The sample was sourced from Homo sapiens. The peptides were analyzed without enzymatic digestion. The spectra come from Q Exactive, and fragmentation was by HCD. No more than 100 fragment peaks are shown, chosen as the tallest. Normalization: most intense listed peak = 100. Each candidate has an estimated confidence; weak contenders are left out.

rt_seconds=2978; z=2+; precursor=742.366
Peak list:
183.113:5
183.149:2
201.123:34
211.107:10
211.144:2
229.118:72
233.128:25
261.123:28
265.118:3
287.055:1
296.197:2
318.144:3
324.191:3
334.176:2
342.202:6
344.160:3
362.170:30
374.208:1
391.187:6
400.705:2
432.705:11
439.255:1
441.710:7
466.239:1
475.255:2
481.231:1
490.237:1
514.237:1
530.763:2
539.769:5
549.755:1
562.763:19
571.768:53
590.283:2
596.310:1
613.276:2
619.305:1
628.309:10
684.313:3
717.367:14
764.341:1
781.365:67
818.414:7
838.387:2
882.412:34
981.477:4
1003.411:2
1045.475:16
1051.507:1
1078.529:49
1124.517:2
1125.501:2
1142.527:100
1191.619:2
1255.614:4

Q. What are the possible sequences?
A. EVIPYTPAM(+15.99)QRY (prob. 0.99)

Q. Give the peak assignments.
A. internal-IP-CO at 183.149, a2 at 201.123, b2-H2O at 211.107, internal-IP at 211.144, b2 at 229.118, internal-PY-CO at 233.128, internal-PY at 261.123, internal-YT at 265.118, b3-H2O at 324.191, b3 at 342.202, internal-PYT-H2O at 344.160, internal-PYT at 362.170, internal-IPY at 374.208, y6²⁺ at 391.187, y7-H2O²⁺ at 432.705, b4 at 439.255, y7²⁺ at 441.710, y3 at 466.239, internal-IPYT at 475.255, y8-H2O²⁺ at 514.237, y9-CH4SO²⁺ at 539.769, y9-H2O²⁺ at 562.763, y9²⁺ at 571.768, y10-CH4SO²⁺ at 596.310, y4 at 613.276, y10-H2O²⁺ at 619.305, y10²⁺ at 628.309, y5 at 684.313, y6-CH4SO at 717.367, y6-NH3 at 764.341, y6 at 781.365, y7-CH4SO at 818.414, y7 at 882.412, y8-CH4SO at 981.477, y8 at 1045.475, y9-CH4SO at 1078.529, y9-H2O at 1124.517, y9-NH3 at 1125.501, y9 at 1142.527, y10-CH4SO at 1191.619, y10 at 1255.614

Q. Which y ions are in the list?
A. y3, y4, y5, y6, y7, y8, y9 and y10.

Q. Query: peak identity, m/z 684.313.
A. Peak at m/z 684.313, assigned y5: the last 5 residues (AMQRY), charge 1+.